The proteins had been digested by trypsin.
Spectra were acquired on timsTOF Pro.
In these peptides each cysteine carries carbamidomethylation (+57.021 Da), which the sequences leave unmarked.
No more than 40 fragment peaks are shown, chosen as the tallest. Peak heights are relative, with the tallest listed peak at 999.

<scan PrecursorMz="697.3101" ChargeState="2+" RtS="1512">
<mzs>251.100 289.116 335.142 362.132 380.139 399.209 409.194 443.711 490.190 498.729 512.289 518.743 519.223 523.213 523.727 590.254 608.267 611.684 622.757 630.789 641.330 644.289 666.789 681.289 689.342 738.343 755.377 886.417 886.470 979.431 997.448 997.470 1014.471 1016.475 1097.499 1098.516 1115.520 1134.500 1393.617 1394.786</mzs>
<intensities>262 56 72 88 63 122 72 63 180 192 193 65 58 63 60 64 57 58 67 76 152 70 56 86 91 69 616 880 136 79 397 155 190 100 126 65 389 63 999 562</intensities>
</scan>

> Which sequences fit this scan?
DYTQMNELHSR
Certainty: 0.99

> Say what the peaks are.
251.100	a2
362.132	b3-H2O
380.139	b3
399.209	y3
443.711	y7(2+)
490.190	b4-H2O
498.729	y8-H2O(2+)
512.289	y4
630.789	y10-H2O(2+)
641.330	y5
738.343	y6-NH3
755.377	y6
886.417	y7
997.448	y8-NH3
1014.471	y8
1097.499	y9-H2O
1115.520	y9
1393.617	precursor